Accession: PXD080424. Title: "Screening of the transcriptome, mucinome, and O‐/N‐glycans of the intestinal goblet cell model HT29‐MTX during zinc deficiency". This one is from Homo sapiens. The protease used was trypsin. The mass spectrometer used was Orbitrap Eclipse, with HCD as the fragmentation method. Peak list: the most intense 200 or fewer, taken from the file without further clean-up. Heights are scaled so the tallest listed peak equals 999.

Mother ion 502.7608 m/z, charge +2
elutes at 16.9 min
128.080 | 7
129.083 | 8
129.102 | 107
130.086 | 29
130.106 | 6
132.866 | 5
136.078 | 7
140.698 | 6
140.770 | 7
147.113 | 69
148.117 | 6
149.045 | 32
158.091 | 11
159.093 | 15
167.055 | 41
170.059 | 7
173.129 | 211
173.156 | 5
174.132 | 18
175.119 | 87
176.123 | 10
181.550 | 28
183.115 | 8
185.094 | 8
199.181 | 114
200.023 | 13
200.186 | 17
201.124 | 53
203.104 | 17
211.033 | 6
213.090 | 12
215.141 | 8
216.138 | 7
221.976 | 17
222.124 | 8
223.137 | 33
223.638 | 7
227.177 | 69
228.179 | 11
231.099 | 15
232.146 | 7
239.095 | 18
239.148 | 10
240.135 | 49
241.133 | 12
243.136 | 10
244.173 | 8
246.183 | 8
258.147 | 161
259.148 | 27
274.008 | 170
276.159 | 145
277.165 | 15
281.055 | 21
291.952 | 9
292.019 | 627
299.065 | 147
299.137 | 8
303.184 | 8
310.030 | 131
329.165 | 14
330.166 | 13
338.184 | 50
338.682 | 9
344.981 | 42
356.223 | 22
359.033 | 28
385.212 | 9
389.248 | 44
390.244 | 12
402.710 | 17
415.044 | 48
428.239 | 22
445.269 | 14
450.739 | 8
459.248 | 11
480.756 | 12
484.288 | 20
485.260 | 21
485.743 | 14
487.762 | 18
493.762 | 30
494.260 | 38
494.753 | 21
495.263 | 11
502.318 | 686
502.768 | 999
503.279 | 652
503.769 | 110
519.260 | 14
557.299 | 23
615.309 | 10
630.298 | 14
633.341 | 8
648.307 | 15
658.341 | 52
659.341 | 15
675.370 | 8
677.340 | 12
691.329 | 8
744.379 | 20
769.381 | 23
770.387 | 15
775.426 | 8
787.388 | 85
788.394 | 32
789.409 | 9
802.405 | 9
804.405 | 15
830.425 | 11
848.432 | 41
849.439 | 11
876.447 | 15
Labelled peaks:
| m/z | ion |
|---|---|
| 175.119 | y1 |
| 303.184 | y2 |
| 519.260 | y4 |
| 648.307 | y5 |
| 804.405 | y6 |
| 402.710 | y6 2+ |
| 201.124 | b2 |
| 615.309 | b5 |
| 830.425 | b7 |
| 158.091 | y1-NH3 |
| 630.298 | y5-H2O |
| 787.388 | y6-NH3 |
| 183.115 | b2-H2O |
| 173.129 | a2 |
| 493.762 | precursor-H2O 2+ |
| 494.260 | precursor-NH3 2+ |
| 502.768 | precursor 2+ |
| 174.132 | a2 13C |
| 176.123 | y1 13C |
| 788.394 | y6-NH3 13C |
Possible sequences:
- ISREESQR | fairly confident
- SLETENRR | doubtful
Modifications: none
Molecular formula: C39H69N15O16
Error: +2.4 ppm
Bond coverage: 6 of 7
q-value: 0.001
Organism: Homo sapiens
Precursor neutral mass: 1003.507 Da